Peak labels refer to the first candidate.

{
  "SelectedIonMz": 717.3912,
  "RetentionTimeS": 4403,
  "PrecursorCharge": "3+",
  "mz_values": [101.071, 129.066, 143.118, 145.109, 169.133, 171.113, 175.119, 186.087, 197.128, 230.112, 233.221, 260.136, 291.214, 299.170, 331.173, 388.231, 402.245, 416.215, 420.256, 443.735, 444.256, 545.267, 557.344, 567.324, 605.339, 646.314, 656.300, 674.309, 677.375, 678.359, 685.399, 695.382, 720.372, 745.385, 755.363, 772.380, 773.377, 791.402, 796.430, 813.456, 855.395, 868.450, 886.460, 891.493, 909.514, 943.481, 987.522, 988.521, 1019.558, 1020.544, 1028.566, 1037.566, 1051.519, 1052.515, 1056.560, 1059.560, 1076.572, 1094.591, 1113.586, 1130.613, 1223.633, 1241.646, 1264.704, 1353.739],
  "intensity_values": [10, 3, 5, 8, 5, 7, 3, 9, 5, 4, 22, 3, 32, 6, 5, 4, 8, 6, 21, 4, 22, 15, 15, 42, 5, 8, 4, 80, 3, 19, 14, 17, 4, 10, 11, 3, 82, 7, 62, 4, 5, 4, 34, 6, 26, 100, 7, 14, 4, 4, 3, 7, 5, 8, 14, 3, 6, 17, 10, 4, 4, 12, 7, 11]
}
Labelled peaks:
- 291.21: y1 +K[+144.1021]
- 420.26: y2 +E
- 567.32: y3 +F
- 695.38: y4 +Q
- 796.43: y5 +T
- 909.51: y6 +L
- 1037.57: y7 +Q
- 1094.59: y8 +G
- 1264.70: y10 +GL
- 260.14: b1 +[+144.1021]-N[+0.9840]
- 545.27: b4 +GVE
- 674.31: b5 +E
- 773.38: b6 +V
- 886.46: b7 +L
- 943.48: b8 +G
- 1056.56: b9 +L
- 1113.59: b10 +G
- 1241.65: b11 +Q
- 402.25: y2-H2O
- 677.38: y4-H2O
- 678.36: y4-NH3
- 1019.56: y7-H2O
- 1020.54: y7-NH3
- 1076.57: y8-H2O
- 656.30: b5-H2O
- 755.36: b6-H2O
- 868.45: b7-H2O
- 1223.63: b11-H2O
- 388.23: a3
- 646.31: a5
- 745.39: a6
- 1028.57: a9
- 143.12: LG-CO internal
- 171.11: LG internal
- 186.09: GQ internal
- 230.11: TQ internal
- 299.17: LGQ internal
- 101.07: Imm-Q
- 145.11: cleaved tag
Likeliest peptide: [+144.1021]-N[+0.9840]GVEEVLGLGQLTQFEK[+144.1021]
Estimated confidence: confident, 99%
Not ruled out: none
Monoisotopic mass: 2149.1510 Da; Precursor mass error: +0.3 ppm; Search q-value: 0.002; Observed mass: 2149.152 Da; Residues whose order the peaks leave open: G2-E4

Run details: The study covers Triticum aestivum and Triticum turgidum subsp. durum. The proteins underwent trypsin digestion. The instrument used was Q Exactive HF.